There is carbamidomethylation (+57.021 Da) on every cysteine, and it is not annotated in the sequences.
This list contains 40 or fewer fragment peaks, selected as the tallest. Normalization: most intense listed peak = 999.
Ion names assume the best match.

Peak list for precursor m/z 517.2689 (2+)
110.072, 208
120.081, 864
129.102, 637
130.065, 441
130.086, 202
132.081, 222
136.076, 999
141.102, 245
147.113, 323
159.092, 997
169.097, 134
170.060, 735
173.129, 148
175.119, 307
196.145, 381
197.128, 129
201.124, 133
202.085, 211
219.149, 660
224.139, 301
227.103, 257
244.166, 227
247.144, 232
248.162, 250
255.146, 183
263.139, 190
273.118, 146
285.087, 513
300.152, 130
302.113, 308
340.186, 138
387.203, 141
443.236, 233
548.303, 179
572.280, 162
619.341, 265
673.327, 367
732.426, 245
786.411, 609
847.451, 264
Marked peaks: 147.11 y1+ +K | 248.16 y2+ +T | 548.30 y5+ +SNV | 619.34 y6+ +A | 732.43 y7+ +L | 847.45 y8+ +D | 302.11 b2+ +WD | 129.10 y1-H2O+ | 130.09 y1-NH3+ | 387.20 a3+ | 273.12 internal ASN | 159.09 imm W
Shortlist:
#1 WDLASNVTK, high, 99%
Modifications: none
Calculated mass: 1032.5240 Da
Error: -0.7 ppm
Matched intensity: 30%
Residues the ladder does not order: S5-V7

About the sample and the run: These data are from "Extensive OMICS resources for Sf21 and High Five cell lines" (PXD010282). Organisms in this study: Spodoptera frugiperda and Trichoplusia ni. Recorded for this sample: strain: Sf21; material: cells; extract: tryptic peptides, high pH reversed-phase prefractionated; method: MaxQuant Andromeda peak list, HCD FTMS. Digestion protease: trypsin. Charge deconvolution was applied to those fragments whose charge was readable.